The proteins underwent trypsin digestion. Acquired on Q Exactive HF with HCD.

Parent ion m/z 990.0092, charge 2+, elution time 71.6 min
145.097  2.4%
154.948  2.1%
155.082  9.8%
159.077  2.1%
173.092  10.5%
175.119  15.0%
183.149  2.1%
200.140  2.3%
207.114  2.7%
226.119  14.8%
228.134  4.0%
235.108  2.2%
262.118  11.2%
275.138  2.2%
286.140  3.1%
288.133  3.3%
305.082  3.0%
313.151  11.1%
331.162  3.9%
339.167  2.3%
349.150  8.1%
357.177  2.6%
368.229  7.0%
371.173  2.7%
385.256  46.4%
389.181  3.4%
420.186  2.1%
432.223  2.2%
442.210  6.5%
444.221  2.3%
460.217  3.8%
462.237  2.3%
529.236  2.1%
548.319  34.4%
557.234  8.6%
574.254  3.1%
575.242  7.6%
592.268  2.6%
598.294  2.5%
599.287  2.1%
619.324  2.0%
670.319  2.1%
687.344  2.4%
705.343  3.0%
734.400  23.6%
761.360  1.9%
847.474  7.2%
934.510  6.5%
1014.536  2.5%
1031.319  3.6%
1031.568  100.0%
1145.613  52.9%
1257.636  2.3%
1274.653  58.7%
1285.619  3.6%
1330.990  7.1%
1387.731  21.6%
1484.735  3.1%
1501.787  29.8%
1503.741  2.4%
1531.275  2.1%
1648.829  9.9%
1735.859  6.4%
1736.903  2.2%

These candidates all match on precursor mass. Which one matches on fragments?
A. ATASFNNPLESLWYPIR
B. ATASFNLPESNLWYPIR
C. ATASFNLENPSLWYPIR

C

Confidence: 0.99
Peak annotations: a2 at 145.097; b2-18 at 155.082; int AS at 159.077; b2 at 173.092; y1 at 175.119; int NL-28 at 200.140; int SF-28 at 207.114; b3-18 at 226.119; int NL at 228.134; int SF at 235.108; int FN at 262.118; b4-18 at 313.151; b4 at 331.162; int NLE-18 at 339.167; int SFN at 349.150; int NLE at 357.177; y3-17 at 368.229; y3 at 385.256; int ASFN at 420.186; b5-18 at 460.217; int SFNL at 462.237; y4 at 548.319; b6-18 at 574.254; b6-17 at 575.242; b6 at 592.268; b7-18 at 687.344; b7 at 705.343; y5 at 734.400; y6 at 847.474; y7 at 934.510; y8-17 at 1014.536; y8 at 1031.568; y9 at 1145.613; y10-17 at 1257.636; y10 at 1274.653; y11 at 1387.731; y12-17 at 1484.735; y12 at 1501.787; y13 at 1648.829; y14 at 1735.859